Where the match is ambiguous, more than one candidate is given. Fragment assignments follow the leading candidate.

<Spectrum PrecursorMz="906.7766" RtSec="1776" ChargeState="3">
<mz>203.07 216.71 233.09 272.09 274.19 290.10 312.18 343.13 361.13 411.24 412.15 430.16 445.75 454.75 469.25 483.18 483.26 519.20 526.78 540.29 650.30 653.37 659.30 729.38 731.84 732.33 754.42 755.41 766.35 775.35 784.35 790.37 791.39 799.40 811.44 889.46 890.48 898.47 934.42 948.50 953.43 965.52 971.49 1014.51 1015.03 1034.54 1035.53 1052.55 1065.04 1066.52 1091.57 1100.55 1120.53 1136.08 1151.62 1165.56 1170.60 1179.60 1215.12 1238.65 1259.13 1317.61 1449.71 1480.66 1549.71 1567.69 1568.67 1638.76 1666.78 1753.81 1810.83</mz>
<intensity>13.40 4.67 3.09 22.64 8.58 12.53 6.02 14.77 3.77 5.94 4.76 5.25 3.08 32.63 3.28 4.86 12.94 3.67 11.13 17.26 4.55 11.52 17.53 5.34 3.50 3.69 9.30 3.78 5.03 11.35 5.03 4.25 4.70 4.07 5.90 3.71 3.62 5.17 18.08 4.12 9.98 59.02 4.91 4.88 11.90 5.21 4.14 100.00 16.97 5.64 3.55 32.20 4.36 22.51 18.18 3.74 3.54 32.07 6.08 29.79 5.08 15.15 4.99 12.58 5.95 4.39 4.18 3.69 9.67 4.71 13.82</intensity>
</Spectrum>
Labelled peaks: 1052.55 is y10, 965.52 is y9, 454.75 is y8²⁺, 1100.55 is y21²⁺, 1179.60 is y23²⁺, 1238.65 is y12, 272.09 is b3-H2O, 1136.08 is y22²⁺, 1151.62 is y11, 934.42 is b10, 659.30 is b14²⁺, 540.29 is y4, 1065.04 is y20²⁺, 1317.61 is b14, 343.13 is b4-H2O, 1810.83 is b19, 203.07 is b2, 483.26 is y9²⁺, 1480.66 is b15, 290.10 is b3, 653.37 is y5, 775.35 is b16-H2O²⁺, 526.78 is y10²⁺, 1666.78 is b17, 754.42 is y6, 1215.12 is y24²⁺, 312.18 is y2, 1549.71 is b16-H2O, 411.24 is y3, 811.44 is y7, 430.16 is b5-H2O, 1034.54 is y10-H2O, 784.35 is b16²⁺, 1014.51 is y19²⁺, 1753.81 is b18, 650.30 is b14-H2O²⁺, 1567.69 is b16, 1035.53 is y10-NH3, 948.50 is y9-NH3, 361.13 is b4, 732.33 is b15-NH3²⁺, 519.20 is b6, 890.48 is y8-H2O, 1091.57 is y21-H2O²⁺, 1170.60 is y23-H2O²⁺, 731.84 is b15-H2O²⁺, 469.25 is internal-RPTN, 445.75 is y8-H2O²⁺
Rank 1: SDSASAATSRPTNAYSVSGPGTIEVHR [very strong, 99%]
Formula: C112H180N36O43
Theoretical neutral mass: 2717.3005 Da
Precursor mass error: +2.7 ppm
Cleavages seen: 20 of 26
Protein: Secreted protein (FRAAL1584, Q0RQD6)
Location: 265-291
Species: Frankia alni
Stretches of unproven order: S1-D2, S9-R10, P11-A14, H26-R27

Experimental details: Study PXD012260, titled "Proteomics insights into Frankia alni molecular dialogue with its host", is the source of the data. Sample source (organism): Frankia alni ACN14a. Recorded for this sample: strain: ACN14a. Enzyme used for proteolysis: trypsin. The peptides were measured on Q Exactive.